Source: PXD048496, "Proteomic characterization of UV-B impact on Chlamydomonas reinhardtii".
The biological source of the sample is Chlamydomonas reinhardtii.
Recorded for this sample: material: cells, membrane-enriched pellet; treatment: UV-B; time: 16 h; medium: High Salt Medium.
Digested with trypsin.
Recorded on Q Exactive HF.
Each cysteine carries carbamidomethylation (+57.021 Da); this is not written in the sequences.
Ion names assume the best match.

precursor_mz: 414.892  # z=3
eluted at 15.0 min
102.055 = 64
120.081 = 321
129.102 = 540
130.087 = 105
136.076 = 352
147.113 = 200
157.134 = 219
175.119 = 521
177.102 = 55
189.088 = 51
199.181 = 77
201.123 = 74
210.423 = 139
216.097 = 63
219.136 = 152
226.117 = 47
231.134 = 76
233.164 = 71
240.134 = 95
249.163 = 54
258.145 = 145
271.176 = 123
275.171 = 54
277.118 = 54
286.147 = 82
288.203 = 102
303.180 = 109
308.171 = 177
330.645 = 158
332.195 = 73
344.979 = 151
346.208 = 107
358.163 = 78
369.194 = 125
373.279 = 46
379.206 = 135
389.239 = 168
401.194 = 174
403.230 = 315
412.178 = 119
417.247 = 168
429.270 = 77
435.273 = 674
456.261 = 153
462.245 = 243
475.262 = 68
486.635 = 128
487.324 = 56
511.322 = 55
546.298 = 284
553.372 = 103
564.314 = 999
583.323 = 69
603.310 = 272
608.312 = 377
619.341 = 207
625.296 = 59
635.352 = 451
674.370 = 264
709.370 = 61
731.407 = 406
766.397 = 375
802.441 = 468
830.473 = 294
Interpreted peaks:
ion	m/z
y1 +R	175.119
y2 +L	288.203
y3 +F	435.273
y4 +E	564.314
y5 +A	635.352
b3 +AVH	308.171
b4 +A	379.206
b6 +TQ	608.312
y2-NH3	271.176
y4-H2O	546.298
b5-H2O	462.245
E immonium	102.055
F immonium	120.081
Peptide call: AVHATQAEFLR
Confidence in the match: 99%
PTMs: none
Chemical formula: C55H87N17O16
Explained intensity: 37%
Bonds covered: 7 of 10
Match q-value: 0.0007
Observed mass: 1241.654 Da
Order not fixed by the main ion series: A1-H3, T5-Q6